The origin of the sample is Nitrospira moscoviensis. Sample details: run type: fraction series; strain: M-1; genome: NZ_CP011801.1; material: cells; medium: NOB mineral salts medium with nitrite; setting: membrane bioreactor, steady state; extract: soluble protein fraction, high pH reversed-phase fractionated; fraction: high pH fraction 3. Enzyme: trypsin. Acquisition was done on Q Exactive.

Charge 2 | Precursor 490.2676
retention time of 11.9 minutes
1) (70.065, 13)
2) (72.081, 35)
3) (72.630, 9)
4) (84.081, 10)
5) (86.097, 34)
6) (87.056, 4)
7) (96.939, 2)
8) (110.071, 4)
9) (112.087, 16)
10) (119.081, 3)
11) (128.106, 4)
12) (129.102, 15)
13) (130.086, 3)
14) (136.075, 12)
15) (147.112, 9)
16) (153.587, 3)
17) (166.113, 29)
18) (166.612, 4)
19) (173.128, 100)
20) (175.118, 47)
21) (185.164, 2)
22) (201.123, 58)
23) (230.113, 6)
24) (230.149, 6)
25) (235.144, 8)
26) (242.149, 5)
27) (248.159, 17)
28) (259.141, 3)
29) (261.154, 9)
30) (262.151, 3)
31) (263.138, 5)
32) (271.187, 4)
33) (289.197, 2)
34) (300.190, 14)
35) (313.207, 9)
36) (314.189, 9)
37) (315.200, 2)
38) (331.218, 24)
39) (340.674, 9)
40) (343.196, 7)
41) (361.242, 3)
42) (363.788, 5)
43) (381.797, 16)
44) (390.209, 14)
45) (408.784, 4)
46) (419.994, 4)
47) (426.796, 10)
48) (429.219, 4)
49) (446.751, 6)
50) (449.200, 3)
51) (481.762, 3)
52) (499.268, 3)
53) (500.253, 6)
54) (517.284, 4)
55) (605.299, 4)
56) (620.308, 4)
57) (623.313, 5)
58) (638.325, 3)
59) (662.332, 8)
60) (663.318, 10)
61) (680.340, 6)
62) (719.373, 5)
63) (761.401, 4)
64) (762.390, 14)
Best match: SIVYADRR - 0.99
Calculated monoisotopic mass: 978.5247 Da | Mass error: -4.1 ppm | Intensity explained: 66% | Bonds covered: 6 of 7 | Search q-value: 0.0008 | Species: Nitrospira moscoviensis | Precursor neutral mass: 978.521 Da | Order not fixed by the main ion series: A5-D6
Interpreted peaks:
1) (70.065, 13) (?)
2) (72.081, 35) (immonium V)
3) (72.630, 9) (?)
4) (84.081, 10) (?)
5) (86.097, 34) (immonium L/I)
6) (87.056, 4) (?)
7) (96.939, 2) (?)
8) (110.071, 4) (?)
9) (112.087, 16) (immonium R-NH3)
10) (119.081, 3) (?)
11) (128.106, 4) (?)
12) (129.102, 15) (?)
13) (130.086, 3) (?)
14) (136.075, 12) (immonium Y)
15) (147.112, 9) (?)
16) (153.587, 3) (?)
17) (166.113, 29) (?)
18) (166.612, 4) (?)
19) (173.128, 100) (a2)
20) (175.118, 47) (y1)
21) (185.164, 2) (?)
22) (201.123, 58) (b2)
23) (230.113, 6) (?)
24) (230.149, 6) (?)
25) (235.144, 8) (VY-CO internal)
26) (242.149, 5) (?)
27) (248.159, 17) (?)
28) (259.141, 3) (y4(2+))
29) (261.154, 9) (?)
30) (262.151, 3) (?)
31) (263.138, 5) (VY internal)
32) (271.187, 4) (?)
33) (289.197, 2) (?)
34) (300.190, 14) (b3)
35) (313.207, 9) (y2-H2O)
36) (314.189, 9) (y2-NH3)
37) (315.200, 2) (?)
38) (331.218, 24) (y2)
39) (340.674, 9) (y5(2+))
40) (343.196, 7) (?)
41) (361.242, 3) (?)
42) (363.788, 5) (?)
43) (381.797, 16) (?)
44) (390.209, 14) (y6(2+))
45) (408.784, 4) (?)
46) (419.994, 4) (?)
47) (426.796, 10) (?)
48) (429.219, 4) (y3-NH3)
49) (446.751, 6) (y7(2+))
50) (449.200, 3) (VYAD internal)
51) (481.762, 3) (?)
52) (499.268, 3) (y4-H2O)
53) (500.253, 6) (y4-NH3)
54) (517.284, 4) (y4)
55) (605.299, 4) (?)
56) (620.308, 4) (?)
57) (623.313, 5) (?)
58) (638.325, 3) (?)
59) (662.332, 8) (y5-H2O)
60) (663.318, 10) (y5-NH3)
61) (680.340, 6) (y5)
62) (719.373, 5) (?)
63) (761.401, 4) (y6-H2O)
64) (762.390, 14) (y6-NH3)